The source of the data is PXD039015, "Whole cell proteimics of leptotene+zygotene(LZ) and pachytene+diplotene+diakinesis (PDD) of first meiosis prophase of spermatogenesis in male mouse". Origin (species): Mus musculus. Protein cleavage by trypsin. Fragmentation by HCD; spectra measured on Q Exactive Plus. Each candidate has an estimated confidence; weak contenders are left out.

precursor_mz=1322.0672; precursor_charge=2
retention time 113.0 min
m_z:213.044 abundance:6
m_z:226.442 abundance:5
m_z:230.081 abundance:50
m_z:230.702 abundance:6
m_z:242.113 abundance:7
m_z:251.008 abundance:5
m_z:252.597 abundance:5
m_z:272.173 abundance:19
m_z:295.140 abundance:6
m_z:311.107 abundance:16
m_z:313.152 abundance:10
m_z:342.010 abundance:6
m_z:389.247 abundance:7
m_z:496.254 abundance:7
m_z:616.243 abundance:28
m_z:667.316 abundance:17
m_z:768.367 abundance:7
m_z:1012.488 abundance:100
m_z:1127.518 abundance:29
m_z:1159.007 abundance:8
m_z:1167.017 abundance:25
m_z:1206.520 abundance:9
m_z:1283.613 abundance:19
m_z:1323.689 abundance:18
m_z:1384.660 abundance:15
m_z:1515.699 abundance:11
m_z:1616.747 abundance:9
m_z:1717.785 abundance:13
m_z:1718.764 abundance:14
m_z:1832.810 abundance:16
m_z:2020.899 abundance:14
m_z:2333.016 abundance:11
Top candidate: YM[Oxidation]PGSAGMDTTMTGVDPFTGNSAYR - high
Mods: oxidation on M2
Molecular formula: C111H167N29O40S3
Precursor error: +4.2 ppm
Intensity explained: 63%
Cleavages seen: 13 of 24
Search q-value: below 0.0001
Protein: Phospholipase A-2-activating protein (Plaa, P27612)
Position in protein: 500-524
Taxon: Mus musculus
Order not fixed by the main ion series: Y1-M2, P3-A6, G7-M8, G14-V15, P17-F18, G20-N21, S22-R25
Fragment matches: 242.11 = internal PGS; 311.11 = b_2; 313.15 = internal PGSA; 496.25 = y_4; 667.32 = y_6; 768.37 = y_7; 1012.49 = y_9; 1127.52 = y_10; 1167.02 = y_23^2+; 1283.61 = y_12; 1384.66 = y_13; 1515.70 = y_14; 1616.75 = y_15; 1717.79 = y_16; 1832.81 = y_17; 2020.90 = y_19; 2333.02 = y_23